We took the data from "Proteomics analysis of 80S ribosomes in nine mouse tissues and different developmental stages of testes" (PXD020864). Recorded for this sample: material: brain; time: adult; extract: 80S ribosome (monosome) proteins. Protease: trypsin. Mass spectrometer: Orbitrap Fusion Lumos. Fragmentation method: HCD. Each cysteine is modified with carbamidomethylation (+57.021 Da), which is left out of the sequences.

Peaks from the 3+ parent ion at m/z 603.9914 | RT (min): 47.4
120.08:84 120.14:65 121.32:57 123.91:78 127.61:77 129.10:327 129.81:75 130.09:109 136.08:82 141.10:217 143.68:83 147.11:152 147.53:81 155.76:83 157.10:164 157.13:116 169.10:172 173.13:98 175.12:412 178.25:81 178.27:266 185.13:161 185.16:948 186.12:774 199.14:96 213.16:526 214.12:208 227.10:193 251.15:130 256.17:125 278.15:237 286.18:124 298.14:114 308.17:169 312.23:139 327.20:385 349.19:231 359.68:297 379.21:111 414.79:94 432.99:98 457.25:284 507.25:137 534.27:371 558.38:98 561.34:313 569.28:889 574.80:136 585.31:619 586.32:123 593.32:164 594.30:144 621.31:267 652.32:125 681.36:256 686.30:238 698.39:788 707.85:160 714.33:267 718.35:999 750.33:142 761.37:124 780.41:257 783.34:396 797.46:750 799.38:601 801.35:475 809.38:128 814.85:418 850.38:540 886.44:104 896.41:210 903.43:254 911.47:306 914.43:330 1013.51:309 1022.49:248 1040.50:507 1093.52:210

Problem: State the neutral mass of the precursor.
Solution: With 1.00728 as the proton mass, (m/z − 1.00728) × 3 = 1808.952 Da.

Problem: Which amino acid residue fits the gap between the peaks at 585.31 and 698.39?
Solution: Subtraction gives 113.08, which matches the residue mass of leucine or isoleucine (L/I) (113.08).

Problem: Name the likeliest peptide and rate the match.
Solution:
  LHQYDGSIVVIQNPAR [0.99]

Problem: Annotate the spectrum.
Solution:
136.08  Imm-Y
175.12  y1
251.15  b2
312.23  internal IVV
379.21  b3
457.25  y4
507.25  b9(2+)
585.31  y5
681.36  y6-NH3
698.39  y6
714.33  b6
780.41  y14(2+)
783.34  b7-H2O
797.46  y7
801.35  b7
886.44  a8
896.41  b8-H2O
914.43  b8
1013.51  b9
Probable second peptide in the scan: NVLGHMQQGGAPSPFDR/3 at m/z 604.29, with b2 214.12, b3 327.20, y4 534.27, b6 652.32, y6 718.35, y9 903.43, b10 1022.49, b11 1093.52